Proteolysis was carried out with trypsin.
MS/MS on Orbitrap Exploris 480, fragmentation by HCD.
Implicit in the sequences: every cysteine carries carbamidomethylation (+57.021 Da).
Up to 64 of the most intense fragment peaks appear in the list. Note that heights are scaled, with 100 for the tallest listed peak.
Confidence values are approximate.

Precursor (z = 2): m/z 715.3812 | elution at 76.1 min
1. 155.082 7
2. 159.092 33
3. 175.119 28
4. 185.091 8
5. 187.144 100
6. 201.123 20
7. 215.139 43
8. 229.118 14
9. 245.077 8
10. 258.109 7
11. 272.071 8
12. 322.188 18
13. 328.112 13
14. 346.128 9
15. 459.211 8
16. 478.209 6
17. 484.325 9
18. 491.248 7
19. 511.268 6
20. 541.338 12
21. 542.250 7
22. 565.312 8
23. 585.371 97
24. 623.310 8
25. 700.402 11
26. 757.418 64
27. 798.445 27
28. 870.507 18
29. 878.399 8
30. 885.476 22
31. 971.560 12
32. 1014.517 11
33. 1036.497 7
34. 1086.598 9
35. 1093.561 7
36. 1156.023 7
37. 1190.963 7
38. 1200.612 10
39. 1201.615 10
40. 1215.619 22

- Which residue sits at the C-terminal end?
  R (arginine).

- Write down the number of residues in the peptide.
  A total of 13 residues.

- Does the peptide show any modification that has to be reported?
  Yes, modified as follows: deamidation on N8.

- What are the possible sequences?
  TIEDTIGN(deam)TPLVR [99%]

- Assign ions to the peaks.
  m/z 175.119: y1
m/z 484.325: y4
m/z 585.371: y5
m/z 700.402: y6
m/z 757.418: y7
m/z 870.507: y8
m/z 971.560: y9
m/z 1086.598: y10
m/z 1215.619: y11
m/z 215.139: b2
m/z 459.211: b4
m/z 542.250: b5-H2O
m/z 187.144: a2
m/z 245.077: ED internal

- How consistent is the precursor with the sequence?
  The theoretical m/z is 715.3803, which gives an error of +1.3 ppm.

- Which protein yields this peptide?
  Cysteine synthase (cysM, Q1LQF9), residues 16 to 28.